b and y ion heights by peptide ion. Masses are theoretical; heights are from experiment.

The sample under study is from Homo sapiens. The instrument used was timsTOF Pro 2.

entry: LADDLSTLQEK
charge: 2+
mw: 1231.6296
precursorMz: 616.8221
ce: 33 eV
mzs: [517.298, 404.214, 705.378, 415.182, 618.346, 1048.516, 818.462, 1119.553, 528.266]
intensities: [100, 61, 58, 28, 28, 24, 13, 12, 11]
assignment: ["y4+", "y3+", "y6+", "b4+", "y5+", "y9+", "y7+", "y10+", "b5+"]

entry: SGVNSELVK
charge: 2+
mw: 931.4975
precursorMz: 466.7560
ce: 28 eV
mzs: [689.383, 488.308, 575.340, 788.451, 445.204, 358.172, 687.331, 246.181, 359.265, 845.473]
intensities: [100, 92, 66, 59, 58, 52, 44, 28, 15, 14]
assignment: ["y6+", "y4+", "y5+", "y7+", "b5+", "b4+", "b7+", "y2+", "y3+", "y8+"]

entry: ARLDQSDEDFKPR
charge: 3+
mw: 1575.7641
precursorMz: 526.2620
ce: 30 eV
mzs: [400.267, 906.432, 331.685, 453.719, 456.257, 547.335, 584.315, 1030.444, 786.374, 272.172, 993.464, 662.362, 671.347, 791.405]
intensities: [100, 86, 83, 79, 63, 51, 38, 33, 27, 26, 25, 16, 13, 13]
assignment: ["y3+", "y7+", "y5++", "y7++", "b4+", "y4+", "b5+", "b9+", "b7+", "y2+", "y8+", "y5+", "b6+", "y6+"]

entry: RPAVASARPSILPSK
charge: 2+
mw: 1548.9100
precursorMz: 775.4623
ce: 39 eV
mzs: [331.198, 325.198, 1126.658, 653.373, 1055.621, 809.474, 1393.816, 741.451, 424.267]
intensities: [100, 65, 48, 29, 22, 21, 17, 9, 8]
assignment: ["y3+", "b3+", "y11+", "b7+", "y10+", "b8+", "y14+", "y7+", "b4+"]